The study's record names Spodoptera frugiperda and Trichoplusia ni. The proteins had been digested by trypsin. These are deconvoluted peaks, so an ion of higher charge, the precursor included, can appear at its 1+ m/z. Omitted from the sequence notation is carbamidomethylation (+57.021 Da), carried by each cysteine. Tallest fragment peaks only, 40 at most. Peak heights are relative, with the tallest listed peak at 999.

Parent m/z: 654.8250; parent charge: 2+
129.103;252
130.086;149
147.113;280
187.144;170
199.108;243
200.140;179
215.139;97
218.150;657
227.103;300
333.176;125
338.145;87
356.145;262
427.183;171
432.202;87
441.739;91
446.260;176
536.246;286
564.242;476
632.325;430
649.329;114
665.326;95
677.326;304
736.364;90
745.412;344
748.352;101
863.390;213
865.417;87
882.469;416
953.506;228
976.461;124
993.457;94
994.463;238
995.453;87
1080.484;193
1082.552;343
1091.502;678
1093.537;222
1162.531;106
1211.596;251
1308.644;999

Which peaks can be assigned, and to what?
  147.113 y1
  218.150 y2
  333.176 y3
  446.260 y4
  632.325 y6
  745.412 y7
  882.469 y8
  441.739 y8^2+
  953.506 y9
  1082.552 y10
  1211.596 y11
  227.103 b2
  356.145 b3
  427.183 b4
  564.242 b5
  677.326 b6
  863.390 b8
  432.202 b8^2+
  1091.502 b10
  1162.531 b11
  129.103 y1-H2O
  130.086 y1-NH3
  200.140 y2-H2O
  199.108 a2
  536.246 a5
  649.329 a6
  1308.644 precursor
  338.145 int. EAH

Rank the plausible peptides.
PEEAHIADLDAK (confidence 0.99)